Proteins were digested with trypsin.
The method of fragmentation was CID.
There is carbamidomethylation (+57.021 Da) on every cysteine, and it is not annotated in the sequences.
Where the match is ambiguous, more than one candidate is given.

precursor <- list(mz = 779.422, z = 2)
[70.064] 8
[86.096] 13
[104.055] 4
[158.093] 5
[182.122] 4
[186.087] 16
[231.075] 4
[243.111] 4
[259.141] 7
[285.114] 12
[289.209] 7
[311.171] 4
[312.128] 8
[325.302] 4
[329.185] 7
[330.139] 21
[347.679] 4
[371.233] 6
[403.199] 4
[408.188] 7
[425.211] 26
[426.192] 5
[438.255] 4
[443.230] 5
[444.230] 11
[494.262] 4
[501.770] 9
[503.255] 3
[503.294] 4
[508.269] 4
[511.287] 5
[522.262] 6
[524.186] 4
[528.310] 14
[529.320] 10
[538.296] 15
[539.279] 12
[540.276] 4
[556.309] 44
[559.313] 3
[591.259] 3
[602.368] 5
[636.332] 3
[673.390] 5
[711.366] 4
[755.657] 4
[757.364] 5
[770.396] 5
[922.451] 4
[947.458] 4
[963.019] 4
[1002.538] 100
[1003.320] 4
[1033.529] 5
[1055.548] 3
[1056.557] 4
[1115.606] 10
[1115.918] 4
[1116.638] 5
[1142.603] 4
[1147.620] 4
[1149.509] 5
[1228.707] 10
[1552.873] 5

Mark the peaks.
503.294 = y4, 602.368 = y5 +V, 673.390 = y6 +A, 1002.538 = y9 +PTM, 501.770 = y9++, 1115.606 = y10 +I, 1228.707 = y11 +L, 186.087 = b2 +NA, 243.111 = b3 +G, 330.139 = b4 +S, 443.230 = b5 +L, 556.309 = b6 +I, 1055.548 = b11, 1142.603 = b12 +S, 312.128 = b4-H2O, 425.211 = b5-H2O, 426.192 = b5-NH3, 538.296 = b6-H2O, 539.279 = b6-NH3, 636.332 = b7-NH3, 158.093 = a2, 528.310 = a6, 403.199 = internal TMAV, 70.064 = immonium P, 86.096 = immonium L/I, 104.055 = immonium M, 1056.557 = b11 13C

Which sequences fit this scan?
NAGSLIPTMAVSQLR
Match probability: 0.99

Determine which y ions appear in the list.
y4, y5, y6, y9, y10 and y11.

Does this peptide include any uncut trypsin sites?
No missed sites.

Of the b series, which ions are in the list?
b2, b3, b4, b5, b6, b11 and b12.

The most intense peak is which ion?
At m/z 1002.538: y9, corresponding to the last 9 residues (PTMAVSQLR), charge 1+.